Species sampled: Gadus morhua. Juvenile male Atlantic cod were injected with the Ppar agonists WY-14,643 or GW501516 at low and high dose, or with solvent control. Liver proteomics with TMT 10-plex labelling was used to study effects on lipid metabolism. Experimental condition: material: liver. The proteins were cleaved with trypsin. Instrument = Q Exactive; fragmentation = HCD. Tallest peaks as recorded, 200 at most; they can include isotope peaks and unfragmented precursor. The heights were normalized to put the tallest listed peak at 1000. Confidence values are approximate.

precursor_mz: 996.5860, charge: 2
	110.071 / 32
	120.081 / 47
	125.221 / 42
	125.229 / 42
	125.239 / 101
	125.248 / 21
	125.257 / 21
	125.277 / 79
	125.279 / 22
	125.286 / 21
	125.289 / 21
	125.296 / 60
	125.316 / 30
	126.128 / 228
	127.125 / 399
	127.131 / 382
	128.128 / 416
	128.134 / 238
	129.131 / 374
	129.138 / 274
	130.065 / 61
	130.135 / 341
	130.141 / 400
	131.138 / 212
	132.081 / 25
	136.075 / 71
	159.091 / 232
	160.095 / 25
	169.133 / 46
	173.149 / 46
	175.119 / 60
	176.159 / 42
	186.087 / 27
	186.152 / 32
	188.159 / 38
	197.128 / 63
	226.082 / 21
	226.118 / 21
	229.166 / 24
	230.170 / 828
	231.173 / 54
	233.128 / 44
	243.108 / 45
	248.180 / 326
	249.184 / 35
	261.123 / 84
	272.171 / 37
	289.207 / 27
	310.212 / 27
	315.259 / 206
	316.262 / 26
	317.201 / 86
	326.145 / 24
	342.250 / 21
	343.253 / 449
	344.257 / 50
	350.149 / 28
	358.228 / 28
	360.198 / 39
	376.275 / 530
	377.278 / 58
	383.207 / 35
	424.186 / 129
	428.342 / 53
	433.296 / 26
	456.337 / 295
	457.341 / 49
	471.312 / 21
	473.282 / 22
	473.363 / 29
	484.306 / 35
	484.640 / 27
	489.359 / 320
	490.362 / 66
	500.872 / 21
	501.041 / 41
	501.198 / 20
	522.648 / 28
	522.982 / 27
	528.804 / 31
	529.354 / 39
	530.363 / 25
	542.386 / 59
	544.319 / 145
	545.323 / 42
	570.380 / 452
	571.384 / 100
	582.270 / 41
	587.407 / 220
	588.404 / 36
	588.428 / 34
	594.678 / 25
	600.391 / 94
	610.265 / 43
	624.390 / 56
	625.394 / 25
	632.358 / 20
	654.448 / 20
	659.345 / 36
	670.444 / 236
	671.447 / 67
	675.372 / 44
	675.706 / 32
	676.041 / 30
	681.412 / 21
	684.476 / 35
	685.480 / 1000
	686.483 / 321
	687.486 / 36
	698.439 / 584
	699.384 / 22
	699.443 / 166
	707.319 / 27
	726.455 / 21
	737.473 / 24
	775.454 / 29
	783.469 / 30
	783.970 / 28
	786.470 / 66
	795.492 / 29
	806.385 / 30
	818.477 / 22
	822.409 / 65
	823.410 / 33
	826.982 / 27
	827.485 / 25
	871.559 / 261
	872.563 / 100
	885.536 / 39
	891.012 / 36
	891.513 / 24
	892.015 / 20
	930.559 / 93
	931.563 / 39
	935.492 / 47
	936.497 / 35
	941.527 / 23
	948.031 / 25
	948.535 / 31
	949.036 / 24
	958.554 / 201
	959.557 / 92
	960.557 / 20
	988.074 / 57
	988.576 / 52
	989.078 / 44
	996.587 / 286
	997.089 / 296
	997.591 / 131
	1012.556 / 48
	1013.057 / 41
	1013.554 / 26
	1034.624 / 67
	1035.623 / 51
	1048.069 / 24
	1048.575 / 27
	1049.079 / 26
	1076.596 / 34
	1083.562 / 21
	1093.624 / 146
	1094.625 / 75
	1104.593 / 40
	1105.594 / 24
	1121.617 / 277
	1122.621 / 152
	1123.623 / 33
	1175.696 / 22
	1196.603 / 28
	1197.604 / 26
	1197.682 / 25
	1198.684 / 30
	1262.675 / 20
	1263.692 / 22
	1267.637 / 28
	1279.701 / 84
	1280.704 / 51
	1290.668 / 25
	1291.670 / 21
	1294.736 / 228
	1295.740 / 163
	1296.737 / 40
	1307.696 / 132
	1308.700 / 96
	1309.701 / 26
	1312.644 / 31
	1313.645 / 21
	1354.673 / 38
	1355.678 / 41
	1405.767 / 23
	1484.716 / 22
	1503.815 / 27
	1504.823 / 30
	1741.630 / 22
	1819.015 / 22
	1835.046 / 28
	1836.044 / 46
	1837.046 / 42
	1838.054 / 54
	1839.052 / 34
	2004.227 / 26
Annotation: 376.275 -> y1, 489.359 -> y2, 588.428 -> y3, 685.480 -> y4, 871.559 -> y5, 1034.624 -> y6, 1197.682 -> y7, 1294.736 -> y8, 343.253 -> b1, 456.337 -> b2, 570.380 -> b3, 698.439 -> b4, 795.492 -> b5, 958.554 -> b6, 1121.617 -> b7, 1307.696 -> b8, 1503.815 -> b10, 1405.767 -> y9-NH3, 681.412 -> b4-NH3, 941.527 -> b6-NH3, 1104.593 -> b7-NH3, 1290.668 -> b8-NH3, 315.259 -> a1, 428.342 -> a2, 542.386 -> a3, 670.444 -> a4, 930.559 -> a6, 1093.624 -> a7, 1279.701 -> a8, 988.074 -> parent-NH3++, 996.587 -> parent++, 169.133 -> int. PV-CO, 197.128 -> int. PV, 226.118 -> int. QP, 233.128 -> int. PY-CO, 243.108 -> int. NQ, 261.123 -> int. PY, 310.212 -> int. PVI, 350.149 -> int. YW, 383.207 -> int. WPV, 424.186 -> int. PYY, 610.265 -> int. PYYW, 707.319 -> int. PYYWP, 806.385 -> int. PYYWPV, 136.075 -> Imm-Y, 159.091 -> Imm-W, 230.170 -> tag ion, 126.128 -> tag reporter, 127.125 -> tag reporter, 127.131 -> tag reporter, 128.128 -> tag reporter, 128.134 -> tag reporter, 129.131 -> tag reporter, 129.138 -> tag reporter, 130.135 -> tag reporter, 130.141 -> tag reporter, 131.138 -> tag reporter, 160.095 -> Imm-W isotope, 231.173 -> tag ion isotope, 316.262 -> a1 isotope, 344.257 -> b1 isotope, 377.278 -> y1 isotope, 457.341 -> b2 isotope, 490.362 -> y2 isotope, 571.384 -> b3 isotope, 671.447 -> a4 isotope, 686.483 -> y4 isotope, 687.486 -> y4 2nd isotope, 699.443 -> b4 isotope, 872.563 -> y5 isotope, 931.563 -> a6 isotope, 959.557 -> b6 isotope, 960.557 -> b6 2nd isotope, 988.576 -> parent-NH3++ isotope, 989.078 -> parent-NH3++ 2nd isotope, 997.089 -> parent++ isotope, 997.591 -> parent++ 2nd isotope, 1035.623 -> y6 isotope, 1094.625 -> a7 isotope, 1105.594 -> b7-NH3 isotope, 1122.621 -> b7 isotope, 1123.623 -> b7 2nd isotope, 1198.684 -> y7 isotope, 1280.704 -> a8 isotope, 1291.670 -> b8-NH3 isotope, 1295.740 -> y8 isotope, 1296.737 -> y8 2nd isotope, 1308.700 -> b8 isotope, 1309.701 -> b8 2nd isotope, 1504.823 -> b10 isotope
Putative peptide: [+229.1629]-LLNQPYYWPVIK[+229.1629]
Estimated probability: 0.99
Could also be: n/a
Elemental formula: C93[13C]8H152N18[15N]2O21
Share of listed intensity explained: 76%
Backbone bonds with an ion: 11 of 11
Neutral mass: 1991.157 Da